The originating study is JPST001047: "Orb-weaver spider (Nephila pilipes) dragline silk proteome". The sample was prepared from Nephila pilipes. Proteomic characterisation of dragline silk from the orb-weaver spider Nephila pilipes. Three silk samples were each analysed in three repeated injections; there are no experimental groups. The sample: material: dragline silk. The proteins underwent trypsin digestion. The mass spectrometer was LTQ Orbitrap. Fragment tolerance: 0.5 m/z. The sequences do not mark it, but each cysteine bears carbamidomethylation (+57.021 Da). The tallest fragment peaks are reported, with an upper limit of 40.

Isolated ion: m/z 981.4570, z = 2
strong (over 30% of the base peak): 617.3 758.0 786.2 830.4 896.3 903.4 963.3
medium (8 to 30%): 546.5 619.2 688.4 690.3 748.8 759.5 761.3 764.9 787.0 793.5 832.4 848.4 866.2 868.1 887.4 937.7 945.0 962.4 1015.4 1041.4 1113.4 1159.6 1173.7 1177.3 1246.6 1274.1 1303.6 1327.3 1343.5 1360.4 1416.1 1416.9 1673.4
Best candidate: GVGYGPGGGSGAAAAAAAGSGEGGR
How sure: high, 90%
Modified residues: none
Molecular formula: C79H124N28O31
Monoisotopic mass: 1960.8987 Da
Error: +0.4 ppm
Intensity explained: 24%
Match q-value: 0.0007
Protein: Major ampullate spidroin 3B variant 1 (MaSp3B1, A0A8X6QY90)
Protein positions: 442-466
Neutral mass: 1960.899 Da
Residues the ladder does not order: G1-Y4, P6-A14, G19-R25
Ion assignments:
y7: 619.2
y8: 690.3
y9: 761.3
y10: 832.4
y11: 903.4
y20++: 764.9
y21++: 793.5
b18: 1343.5
b14-H2O: 1041.4
a8: 617.3